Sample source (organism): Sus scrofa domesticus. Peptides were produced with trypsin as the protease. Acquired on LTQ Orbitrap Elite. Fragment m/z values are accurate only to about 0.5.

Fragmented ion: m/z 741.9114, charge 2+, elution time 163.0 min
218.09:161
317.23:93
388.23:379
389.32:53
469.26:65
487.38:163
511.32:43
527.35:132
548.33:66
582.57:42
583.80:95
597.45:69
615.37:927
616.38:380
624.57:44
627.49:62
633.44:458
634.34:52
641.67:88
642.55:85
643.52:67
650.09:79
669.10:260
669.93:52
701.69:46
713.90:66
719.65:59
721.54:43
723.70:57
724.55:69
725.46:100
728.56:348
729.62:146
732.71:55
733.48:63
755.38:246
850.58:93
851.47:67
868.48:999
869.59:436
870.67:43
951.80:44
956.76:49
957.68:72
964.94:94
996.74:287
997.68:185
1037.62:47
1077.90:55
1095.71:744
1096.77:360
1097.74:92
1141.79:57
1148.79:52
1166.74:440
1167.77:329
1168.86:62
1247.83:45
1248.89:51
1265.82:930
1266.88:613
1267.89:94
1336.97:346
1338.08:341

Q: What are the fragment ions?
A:
  218.09 y2
  317.23 y3
  388.23 y4
  389.32 y4 isotope
  469.26 y5-H2O
  487.38 y5
  527.35 b5
  597.45 y6-H2O
  615.37 y6
  616.38 y6 isotope
  624.57 b6-H2O
  728.56 y7
  729.62 y7 isotope
  755.38 b7
  850.58 b8-H2O
  868.48 b8
  869.59 b8 isotope
  956.76 y9
  996.74 b9
  997.68 b9 isotope
  1095.71 b10
  1096.77 b10 isotope
  1141.79 y11
  1148.79 b11-H2O
  1166.74 b11
  1167.77 b11 isotope
  1247.83 b12-H2O
  1248.89 b12-NH3
  1265.82 b12
  1266.88 b12 isotope
  1336.97 b13
  1338.08 b13 isotope

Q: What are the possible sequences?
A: LDIGQDLIQVAVAQ (almost certain)

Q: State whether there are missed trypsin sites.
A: There are none.